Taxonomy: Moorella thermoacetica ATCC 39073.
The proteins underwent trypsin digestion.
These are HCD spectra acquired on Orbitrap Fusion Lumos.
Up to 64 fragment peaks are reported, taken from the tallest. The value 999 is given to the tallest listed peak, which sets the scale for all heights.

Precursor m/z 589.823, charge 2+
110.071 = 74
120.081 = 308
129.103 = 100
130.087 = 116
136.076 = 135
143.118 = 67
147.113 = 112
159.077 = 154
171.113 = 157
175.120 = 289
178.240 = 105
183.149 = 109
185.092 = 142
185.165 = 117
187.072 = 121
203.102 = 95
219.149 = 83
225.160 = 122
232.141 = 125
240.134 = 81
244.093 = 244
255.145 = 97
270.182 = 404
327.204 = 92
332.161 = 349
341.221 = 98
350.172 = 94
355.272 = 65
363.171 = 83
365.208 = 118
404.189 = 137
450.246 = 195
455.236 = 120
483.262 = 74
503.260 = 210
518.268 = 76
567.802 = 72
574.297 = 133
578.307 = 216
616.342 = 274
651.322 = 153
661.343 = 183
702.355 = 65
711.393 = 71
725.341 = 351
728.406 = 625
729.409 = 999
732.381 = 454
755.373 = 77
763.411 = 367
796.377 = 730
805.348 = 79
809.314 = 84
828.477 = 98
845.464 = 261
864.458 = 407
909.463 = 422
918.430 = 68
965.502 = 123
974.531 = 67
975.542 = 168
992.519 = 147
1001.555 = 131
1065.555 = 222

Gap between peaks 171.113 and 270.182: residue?
Gap of 99.069 observed, consistent with residue mass 99.068 for valine (V).

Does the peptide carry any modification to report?
Yes. Reportable: oxidation on M6.

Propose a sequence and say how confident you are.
{"IGVLAM(ox)QGAFR": "secure, 99%"}

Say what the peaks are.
{"175.12": "y_1", "450.25": "y_4", "578.31": "y_5", "725.34": "y_6", "363.17": "y_6^2", "796.38": "y_7", "909.46": "y_8", "455.24": "y_8^2", "1065.56": "y_10", "171.11": "b_2", "270.18": "b_3", "661.34": "y_6-CH4SO", "732.38": "y_7-CH4SO", "845.46": "y_8-CH4SO", "1001.56": "y_10-CH4SO", "711.39": "b_7-H2O", "143.12": "a_2", "341.22": "int GVLA", "120.08": "F immonium"}
Probable co-eluting peptide: DAGATFIVNDR/2 at m/z 589.80, with b_2 187.07, b_3 244.09, y_3 404.19, y_4 503.26, y_5 616.34, y_6 763.41, y_7 864.46, y_9 992.52